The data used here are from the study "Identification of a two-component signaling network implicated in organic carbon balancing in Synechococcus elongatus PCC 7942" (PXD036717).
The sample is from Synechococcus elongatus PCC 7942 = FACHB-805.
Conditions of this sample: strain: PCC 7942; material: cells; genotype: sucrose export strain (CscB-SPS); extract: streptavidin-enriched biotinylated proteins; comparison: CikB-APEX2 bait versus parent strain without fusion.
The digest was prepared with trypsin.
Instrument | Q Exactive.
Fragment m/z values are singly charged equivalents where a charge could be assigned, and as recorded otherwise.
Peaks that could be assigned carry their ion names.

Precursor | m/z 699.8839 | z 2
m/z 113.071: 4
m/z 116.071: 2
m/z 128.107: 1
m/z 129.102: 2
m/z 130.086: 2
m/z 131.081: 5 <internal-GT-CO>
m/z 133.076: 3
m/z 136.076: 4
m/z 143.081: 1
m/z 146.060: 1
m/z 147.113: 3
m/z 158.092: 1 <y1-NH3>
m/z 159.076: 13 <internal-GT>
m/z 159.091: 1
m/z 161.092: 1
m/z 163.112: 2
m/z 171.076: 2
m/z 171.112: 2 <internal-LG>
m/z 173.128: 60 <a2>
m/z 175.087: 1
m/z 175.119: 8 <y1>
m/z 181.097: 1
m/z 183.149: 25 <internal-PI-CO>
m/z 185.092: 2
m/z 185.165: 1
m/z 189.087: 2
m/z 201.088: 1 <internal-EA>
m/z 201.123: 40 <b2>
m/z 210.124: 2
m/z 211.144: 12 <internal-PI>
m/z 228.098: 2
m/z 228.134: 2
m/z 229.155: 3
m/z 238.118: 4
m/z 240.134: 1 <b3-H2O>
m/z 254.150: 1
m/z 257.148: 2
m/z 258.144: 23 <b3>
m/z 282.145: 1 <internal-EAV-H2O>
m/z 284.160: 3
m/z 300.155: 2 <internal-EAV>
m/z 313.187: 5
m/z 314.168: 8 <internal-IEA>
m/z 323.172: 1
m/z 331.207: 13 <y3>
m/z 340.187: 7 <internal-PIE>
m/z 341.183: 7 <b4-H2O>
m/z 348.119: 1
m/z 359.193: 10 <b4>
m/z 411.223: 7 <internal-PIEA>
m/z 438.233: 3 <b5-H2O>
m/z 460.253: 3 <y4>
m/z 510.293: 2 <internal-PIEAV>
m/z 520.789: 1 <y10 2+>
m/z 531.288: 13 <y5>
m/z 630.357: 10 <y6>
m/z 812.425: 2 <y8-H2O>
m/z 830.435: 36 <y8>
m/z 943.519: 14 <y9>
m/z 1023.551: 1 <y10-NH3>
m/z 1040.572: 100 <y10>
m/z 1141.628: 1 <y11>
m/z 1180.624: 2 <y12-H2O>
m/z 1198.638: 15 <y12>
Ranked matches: {"SLGTPIEAVAEGVR": "confident"}
Theoretical neutral mass: 1397.7514 Da
Precursor mass error: +1.3 ppm
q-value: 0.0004
From protein: Allophycocyanin alpha chain (apcA, P06112)
Location: 118-131
Taxon: Synechococcus sp.
Observed mass: 1397.753 Da